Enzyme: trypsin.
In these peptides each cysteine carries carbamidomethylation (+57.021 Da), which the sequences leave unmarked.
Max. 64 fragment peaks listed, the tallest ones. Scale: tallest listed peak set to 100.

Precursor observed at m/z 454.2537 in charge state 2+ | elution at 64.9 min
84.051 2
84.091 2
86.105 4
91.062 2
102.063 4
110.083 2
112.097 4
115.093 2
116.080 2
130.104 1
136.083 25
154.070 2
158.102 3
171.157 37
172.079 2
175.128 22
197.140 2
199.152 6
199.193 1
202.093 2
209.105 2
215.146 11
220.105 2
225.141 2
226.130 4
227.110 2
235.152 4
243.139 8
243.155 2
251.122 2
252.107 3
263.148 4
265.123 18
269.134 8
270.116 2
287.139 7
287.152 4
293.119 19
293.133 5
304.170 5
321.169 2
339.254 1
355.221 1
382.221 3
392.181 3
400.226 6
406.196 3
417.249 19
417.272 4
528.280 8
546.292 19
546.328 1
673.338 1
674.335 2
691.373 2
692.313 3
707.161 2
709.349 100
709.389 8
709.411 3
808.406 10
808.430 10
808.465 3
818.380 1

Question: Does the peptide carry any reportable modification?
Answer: No.

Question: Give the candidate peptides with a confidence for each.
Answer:
#1 VVYELER	98%

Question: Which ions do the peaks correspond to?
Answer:
* 709.349 = y5
* 546.292 = y4
* 417.249 = y3
* 808.430 = y6
* 528.280 = y4-18
* 287.139 = y2-17
* 400.226 = y3-17
* 692.313 = y5-17
* 406.196 = int YEL
* 392.181 = int VYE